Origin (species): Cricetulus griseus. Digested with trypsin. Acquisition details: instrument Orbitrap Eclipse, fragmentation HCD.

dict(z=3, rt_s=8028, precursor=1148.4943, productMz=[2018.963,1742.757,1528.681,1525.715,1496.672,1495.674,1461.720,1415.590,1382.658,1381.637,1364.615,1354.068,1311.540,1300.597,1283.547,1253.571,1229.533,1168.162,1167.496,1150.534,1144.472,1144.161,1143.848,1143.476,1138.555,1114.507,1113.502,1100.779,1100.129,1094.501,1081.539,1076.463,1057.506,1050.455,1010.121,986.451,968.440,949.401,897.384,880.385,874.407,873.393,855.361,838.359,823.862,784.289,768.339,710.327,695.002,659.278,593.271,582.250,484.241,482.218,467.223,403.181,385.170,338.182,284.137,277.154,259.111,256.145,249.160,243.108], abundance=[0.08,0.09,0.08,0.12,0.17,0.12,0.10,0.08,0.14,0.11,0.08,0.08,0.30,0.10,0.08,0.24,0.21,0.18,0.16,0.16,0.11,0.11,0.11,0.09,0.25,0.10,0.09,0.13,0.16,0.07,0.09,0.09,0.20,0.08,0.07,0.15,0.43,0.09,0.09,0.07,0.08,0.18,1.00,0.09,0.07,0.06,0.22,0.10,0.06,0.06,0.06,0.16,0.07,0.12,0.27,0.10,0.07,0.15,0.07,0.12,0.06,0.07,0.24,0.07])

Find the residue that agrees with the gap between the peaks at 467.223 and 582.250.
Gap of 115.027 observed, consistent with residue mass 115.027 for aspartate (D).

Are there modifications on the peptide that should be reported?
No, none.

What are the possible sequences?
{"YIYDNVESQWQEFDMNQDGLISWDEYR": "99%"}

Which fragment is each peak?
243.11 [internal NQ]; 249.16 [a2]; 277.15 [b2]; 338.18 [y2]; 467.22 [y3]; 582.25 [y4]; 768.34 [y5]; 855.36 [y6]; 897.38 [b7]; 968.44 [y7]; 1081.54 [y8]; 1138.56 [y9]; 1253.57 [y10]; 1364.62 [y11-NH3]; 1381.64 [y11]; 1495.67 [y12]; 1496.67 [y12 M+1]

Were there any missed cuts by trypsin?
Count: 0.

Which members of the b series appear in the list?
b2 and b7.

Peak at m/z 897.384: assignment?
Assignment for m/z 897.384: b7, i.e. the first 7 residues (YIYDNVE), charge 1+.